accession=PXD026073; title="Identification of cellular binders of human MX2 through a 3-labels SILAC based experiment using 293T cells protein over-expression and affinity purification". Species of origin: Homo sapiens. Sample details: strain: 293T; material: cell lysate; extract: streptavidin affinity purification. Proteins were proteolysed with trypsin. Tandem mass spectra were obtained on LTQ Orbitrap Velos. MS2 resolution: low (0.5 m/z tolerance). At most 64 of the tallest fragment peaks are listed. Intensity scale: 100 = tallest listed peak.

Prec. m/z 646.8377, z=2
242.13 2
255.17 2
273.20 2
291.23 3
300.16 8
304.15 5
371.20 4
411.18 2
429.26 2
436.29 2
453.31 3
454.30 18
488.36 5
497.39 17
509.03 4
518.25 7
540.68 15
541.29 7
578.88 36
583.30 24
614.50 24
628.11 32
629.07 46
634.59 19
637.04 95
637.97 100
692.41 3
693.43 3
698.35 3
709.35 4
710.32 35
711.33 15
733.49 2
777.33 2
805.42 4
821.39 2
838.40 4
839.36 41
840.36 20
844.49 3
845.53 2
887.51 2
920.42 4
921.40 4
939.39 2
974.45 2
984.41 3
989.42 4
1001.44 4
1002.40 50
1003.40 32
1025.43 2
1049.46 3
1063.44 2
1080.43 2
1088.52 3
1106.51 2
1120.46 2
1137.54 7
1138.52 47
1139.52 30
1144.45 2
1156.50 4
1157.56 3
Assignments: parent-H2O++ 637.97 | b8+ 1002.40 | b9+ 1138.52 | b7+ 839.36 | b6+ 710.32 | b8+ M+1 1003.40 | b9+ M+1 1139.52 | y4+ 583.30 | b7+ M+1 840.36 | y3+ 454.30 | y7++ 497.39 | b6+ M+1 711.33 | b3+ 300.16 | y2+ 291.23 | b6-H2O+ 692.41 | b8-H2O+ 984.41 | y5+ 698.35 | y3-H2O+ 436.29 | a8+ 974.45 | b9-H2O+ 1120.46 | y2-H2O+ 273.20 | b7-H2O+ 821.39
ID: IADR[Label:13C(6)15N(4)]EDEYK[Label:13C(6)15N(2)]K[Label:13C(6)15N(2)]
Match confidence: high
Modifications: a heavy SILAC label on R4, a heavy SILAC label on K9 and a heavy SILAC label on K10
Calculated monoisotopic mass: 1291.6618 Da
Precursor mass error: -0.8 ppm
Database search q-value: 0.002
Protein match: Splicing factor 3B subunit 1 (SF3B1, O75533)
Observed mass: 1291.661 Da